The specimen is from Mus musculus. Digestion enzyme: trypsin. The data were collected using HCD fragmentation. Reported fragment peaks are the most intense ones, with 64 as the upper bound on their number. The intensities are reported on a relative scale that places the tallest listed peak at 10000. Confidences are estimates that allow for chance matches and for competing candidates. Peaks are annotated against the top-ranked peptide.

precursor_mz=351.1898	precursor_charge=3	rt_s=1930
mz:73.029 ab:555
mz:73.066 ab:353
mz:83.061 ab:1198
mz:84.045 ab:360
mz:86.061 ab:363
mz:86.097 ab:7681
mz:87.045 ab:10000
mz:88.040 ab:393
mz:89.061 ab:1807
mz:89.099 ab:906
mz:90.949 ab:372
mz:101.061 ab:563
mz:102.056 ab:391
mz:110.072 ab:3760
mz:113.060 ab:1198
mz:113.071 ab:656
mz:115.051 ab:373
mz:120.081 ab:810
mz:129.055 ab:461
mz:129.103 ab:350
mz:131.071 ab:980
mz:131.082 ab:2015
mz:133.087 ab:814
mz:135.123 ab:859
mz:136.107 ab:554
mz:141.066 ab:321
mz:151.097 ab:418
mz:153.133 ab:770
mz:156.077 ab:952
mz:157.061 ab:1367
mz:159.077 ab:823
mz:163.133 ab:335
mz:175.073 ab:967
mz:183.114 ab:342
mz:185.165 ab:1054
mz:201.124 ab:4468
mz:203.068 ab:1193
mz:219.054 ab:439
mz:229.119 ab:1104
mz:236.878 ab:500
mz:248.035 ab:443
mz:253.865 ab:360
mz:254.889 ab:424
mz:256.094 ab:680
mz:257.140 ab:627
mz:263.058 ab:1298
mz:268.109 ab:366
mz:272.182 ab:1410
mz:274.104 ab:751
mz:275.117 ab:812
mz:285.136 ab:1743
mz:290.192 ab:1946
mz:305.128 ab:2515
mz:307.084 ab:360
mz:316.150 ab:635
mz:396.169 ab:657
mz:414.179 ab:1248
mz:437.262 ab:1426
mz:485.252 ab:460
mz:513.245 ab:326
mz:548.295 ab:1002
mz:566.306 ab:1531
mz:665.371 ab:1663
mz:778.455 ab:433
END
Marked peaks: Imm-L/I (86.097); Imm-H (110.072); a2 (131.082); y2 (290.192); y5 (665.371); y4 (566.306); y3 (437.262); y2-H2O (272.182); EFH internal (414.179); y4-H2O (548.295); y1-H2O (135.123); b2 (159.077); Imm-F (120.081); y1 (153.133); b3 (274.104); b3-H2O (256.094); EFH-H2O internal (396.169); SDL internal (316.150); y1-NH3 (136.107); y6 (778.455); Imm-D (88.040); Imm-E (102.056); Imm-E-H2O (84.045); VEFH internal (513.245); b2-H2O (141.066)
Peptide call: ASDLVEFHK(+6.02)
Posterior probability: 99%
Alternatives: -
Mods: a heavy SILAC label on K9 | Intensity explained: 43% | Bonds covered: 7 of 8 | Protein match: Ectonucleotide pyrophosphatase/phosphodiesterase family member 7 (Enpp7, Q3TIW9) | Position in protein: 253-261 | Species: Mus musculus | Observed mass: 1050.548 Da | Stretches of unproven order: A1-S2